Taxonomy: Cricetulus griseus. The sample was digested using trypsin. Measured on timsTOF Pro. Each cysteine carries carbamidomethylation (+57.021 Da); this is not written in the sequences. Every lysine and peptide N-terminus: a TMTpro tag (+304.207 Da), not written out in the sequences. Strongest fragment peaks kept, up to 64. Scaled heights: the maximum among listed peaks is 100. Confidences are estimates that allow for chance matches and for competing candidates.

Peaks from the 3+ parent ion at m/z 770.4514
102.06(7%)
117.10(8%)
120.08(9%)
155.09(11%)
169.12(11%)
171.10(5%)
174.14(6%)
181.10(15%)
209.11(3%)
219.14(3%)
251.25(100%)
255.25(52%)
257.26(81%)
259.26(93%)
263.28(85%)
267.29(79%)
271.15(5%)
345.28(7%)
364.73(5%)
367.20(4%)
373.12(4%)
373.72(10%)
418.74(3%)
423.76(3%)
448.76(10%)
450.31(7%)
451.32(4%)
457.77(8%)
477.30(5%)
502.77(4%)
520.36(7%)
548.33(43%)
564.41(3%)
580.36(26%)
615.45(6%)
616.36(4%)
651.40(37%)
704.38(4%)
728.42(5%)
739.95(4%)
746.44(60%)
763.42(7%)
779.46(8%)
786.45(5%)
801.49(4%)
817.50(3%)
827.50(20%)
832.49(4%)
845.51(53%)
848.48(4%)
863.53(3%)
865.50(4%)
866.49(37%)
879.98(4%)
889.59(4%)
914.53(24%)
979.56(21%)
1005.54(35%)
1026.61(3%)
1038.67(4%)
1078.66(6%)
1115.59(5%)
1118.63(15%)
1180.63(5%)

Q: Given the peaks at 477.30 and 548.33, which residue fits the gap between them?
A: The distance between the peaks is 71.03, which fits the residue mass of alanine (A), 71.04.

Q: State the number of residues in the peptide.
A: 16 residues.

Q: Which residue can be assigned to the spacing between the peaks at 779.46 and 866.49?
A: A gap of 87.03 fits serine (S), residue mass 87.03.

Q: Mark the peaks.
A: 451.32 (y1) | 580.36 (y2) | 651.40 (y3) | 779.46 (y4) | 866.49 (y5) | 979.56 (y6) | 1078.66 (y7) | 477.30 (b2) | 548.33 (b3) | 746.44 (b5) | 845.51 (b6) | 1005.54 (b7) | 1118.63 (b8) | 848.48 (y5-H2O) | 728.42 (b5-H2O) | 827.50 (b6-H2O)

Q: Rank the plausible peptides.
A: TAAPTVCLLVLSQAEK
Certainty: 99%

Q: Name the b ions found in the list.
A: b2, b3, b5, b6, b7 and b8.

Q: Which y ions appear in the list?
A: y1, y2, y3, y4, y5, y6 and y7.

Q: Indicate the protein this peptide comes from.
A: Fanconi anemia group I protein isoform X1 (Fanci, A0A8C2MN62), residues 1076 to 1091; the same sequence is also encoded elsewhere (other genes: 1).

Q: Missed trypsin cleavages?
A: None were missed.